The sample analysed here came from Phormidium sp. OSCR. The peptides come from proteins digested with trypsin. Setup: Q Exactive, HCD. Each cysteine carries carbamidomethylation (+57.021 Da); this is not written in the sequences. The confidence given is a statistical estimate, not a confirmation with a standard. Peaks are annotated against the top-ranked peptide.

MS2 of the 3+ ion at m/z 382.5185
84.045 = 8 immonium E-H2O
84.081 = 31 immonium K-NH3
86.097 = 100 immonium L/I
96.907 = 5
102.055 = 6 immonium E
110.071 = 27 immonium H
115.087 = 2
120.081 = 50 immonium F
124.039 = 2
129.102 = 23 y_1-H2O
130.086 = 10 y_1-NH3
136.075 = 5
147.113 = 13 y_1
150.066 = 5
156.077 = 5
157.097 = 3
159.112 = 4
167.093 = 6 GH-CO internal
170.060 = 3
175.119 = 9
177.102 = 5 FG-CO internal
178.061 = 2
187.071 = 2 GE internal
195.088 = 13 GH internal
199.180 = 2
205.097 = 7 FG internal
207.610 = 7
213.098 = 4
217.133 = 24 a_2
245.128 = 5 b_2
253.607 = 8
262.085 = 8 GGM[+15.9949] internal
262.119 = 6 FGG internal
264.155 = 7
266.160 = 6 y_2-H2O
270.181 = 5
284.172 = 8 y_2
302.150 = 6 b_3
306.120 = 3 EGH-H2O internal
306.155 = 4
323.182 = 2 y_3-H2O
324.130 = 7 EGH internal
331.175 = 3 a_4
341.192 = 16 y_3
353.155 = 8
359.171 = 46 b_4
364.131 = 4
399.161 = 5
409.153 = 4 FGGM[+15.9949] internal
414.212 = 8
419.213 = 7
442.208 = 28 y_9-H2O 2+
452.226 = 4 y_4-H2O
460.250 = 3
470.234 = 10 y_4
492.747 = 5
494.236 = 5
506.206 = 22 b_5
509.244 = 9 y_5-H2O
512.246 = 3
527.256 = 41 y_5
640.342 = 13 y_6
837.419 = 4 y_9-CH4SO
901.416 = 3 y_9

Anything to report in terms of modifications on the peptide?
Yes, specifically oxidation on M5.

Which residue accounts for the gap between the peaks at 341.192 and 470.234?
A difference of 129.042 is observed; it matches glutamate (E), residue mass 129.043.

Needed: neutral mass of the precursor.
The expression (m/z − 1.00728) × 3 evaluates to 1144.534 Da.

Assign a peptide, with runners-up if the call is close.
PFGGM[+15.9949]LGEGHK, 99%

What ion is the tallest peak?
Ion: immonium L/I. m/z: 86.097. Corresponds to the immonium ion of leucine or isoleucine.

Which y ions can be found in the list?
y1, y2, y3, y4, y5, y6 and y9.

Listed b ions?
b2, b3, b4 and b5.